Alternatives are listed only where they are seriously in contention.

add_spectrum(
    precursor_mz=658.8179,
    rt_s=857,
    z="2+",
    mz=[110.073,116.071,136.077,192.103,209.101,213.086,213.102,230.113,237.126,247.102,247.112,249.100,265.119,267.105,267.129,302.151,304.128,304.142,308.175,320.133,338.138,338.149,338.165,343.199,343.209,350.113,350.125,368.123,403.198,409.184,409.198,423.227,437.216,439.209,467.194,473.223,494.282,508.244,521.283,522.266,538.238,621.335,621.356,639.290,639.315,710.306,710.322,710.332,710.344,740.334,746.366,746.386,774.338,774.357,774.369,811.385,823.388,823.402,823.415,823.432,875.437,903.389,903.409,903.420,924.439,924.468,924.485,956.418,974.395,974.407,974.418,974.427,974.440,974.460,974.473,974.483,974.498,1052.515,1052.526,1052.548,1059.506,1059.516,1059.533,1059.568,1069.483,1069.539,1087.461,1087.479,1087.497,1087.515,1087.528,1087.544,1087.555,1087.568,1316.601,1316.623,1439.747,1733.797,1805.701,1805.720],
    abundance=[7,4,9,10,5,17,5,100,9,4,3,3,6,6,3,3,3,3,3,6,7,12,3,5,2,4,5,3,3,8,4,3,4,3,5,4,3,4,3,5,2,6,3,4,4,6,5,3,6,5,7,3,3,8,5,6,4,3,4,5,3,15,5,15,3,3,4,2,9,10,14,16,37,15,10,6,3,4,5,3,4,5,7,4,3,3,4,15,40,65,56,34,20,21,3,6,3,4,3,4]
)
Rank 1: YTCVVAHEALPN (0.99)
Modified residues: none
Precursor mass error: -1.4 ppm
Share of listed intensity explained: 39%
Bond coverage: 7 of 11
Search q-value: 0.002
Measured neutral mass: 1315.621 Da
Order not shown by the fragments: Y1-T2, V5-H7, P11-N12
Peak identities: y(2) 230.113 | y(3) 343.199 | y(10) 1052.515 | b(2) 265.119 | b(3) 368.123 | b(4) 467.194 | b(7) 774.357 | b(8) 903.409 | b(9) 974.440 | b(10) 1087.528 | y(2)-NH3 213.086 | b(2)-H2O 247.112 | b(3)-H2O 350.113 | b(9)-H2O 956.418 | a(2) 237.126 | a(7) 746.366 | a(10) 1059.533 | precursor 1316.623 | int CVV 302.151 | int TCV 304.128 | int VAH 308.175 | int AHE-H2O 320.133 | int AHE 338.149 | int TCVV 403.198 | int AHEA 409.184 | int VAHE 437.216 | immonium H 110.073 | immonium Y 136.077

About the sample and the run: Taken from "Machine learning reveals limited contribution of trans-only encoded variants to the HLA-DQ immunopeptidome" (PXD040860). The specimen is from Homo sapiens. Conditions of this sample: run type: fraction series; strain: IHW09072; material: HLA-homozygous B lymphoblastoid cells; medium: RPMI with 15% fetal bovine serum and sodium pyruvate; extract: HLA-DQ-bound peptides (SPVL3 antibody affinity eluate); fraction: RP-HPLC fraction 19. The experiment did not involve protease digestion of the sample. Acquired on TripleTOF 5600.